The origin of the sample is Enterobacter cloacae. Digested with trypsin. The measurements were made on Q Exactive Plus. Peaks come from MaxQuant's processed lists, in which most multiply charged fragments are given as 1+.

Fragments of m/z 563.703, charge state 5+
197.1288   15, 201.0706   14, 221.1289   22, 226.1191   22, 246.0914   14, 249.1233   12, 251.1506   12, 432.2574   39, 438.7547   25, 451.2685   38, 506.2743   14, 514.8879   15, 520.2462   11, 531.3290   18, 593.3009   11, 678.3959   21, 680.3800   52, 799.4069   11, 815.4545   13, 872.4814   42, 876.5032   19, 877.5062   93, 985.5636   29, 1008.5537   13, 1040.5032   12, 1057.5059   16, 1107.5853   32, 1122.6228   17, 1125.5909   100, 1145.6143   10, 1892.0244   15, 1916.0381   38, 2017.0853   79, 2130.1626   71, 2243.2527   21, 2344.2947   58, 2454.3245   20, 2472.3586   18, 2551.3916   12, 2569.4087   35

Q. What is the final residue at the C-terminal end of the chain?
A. The residue is arginine (R).

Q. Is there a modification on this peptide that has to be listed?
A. Modifications to report: none.

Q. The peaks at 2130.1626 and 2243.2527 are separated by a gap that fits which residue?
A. For a gap of 113.0901, the match is leucine or isoleucine (L/I), with residue mass 113.0841.

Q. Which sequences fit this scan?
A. MNPQTILTGDRPTGPLHLGHFVGSLR
Assignment confidence: 99%

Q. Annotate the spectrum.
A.
m/z 226.1191: PQ internal
m/z 246.0914: b2
m/z 251.1506: LH internal
m/z 432.2574: y4
m/z 531.3290: y5
m/z 678.3959: y6
m/z 815.4545: y7
m/z 872.4814: y8
m/z 985.5636: y9
m/z 1122.6228: y10
m/z 1916.0381: y18
m/z 2017.0853: y19
m/z 2130.1626: y20
m/z 2243.2527: y21
m/z 2344.2947: y22
m/z 2454.3245: y23-H2O
m/z 2472.3586: y23
m/z 2551.3916: y24-H2O
m/z 2569.4087: y24

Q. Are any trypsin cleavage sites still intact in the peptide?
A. Zero missed sites.

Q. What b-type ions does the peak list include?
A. b2.

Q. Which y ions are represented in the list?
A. y4, y5, y6, y7, y8, y9, y10, y18, y19, y20, y21, y22, y23 and y24.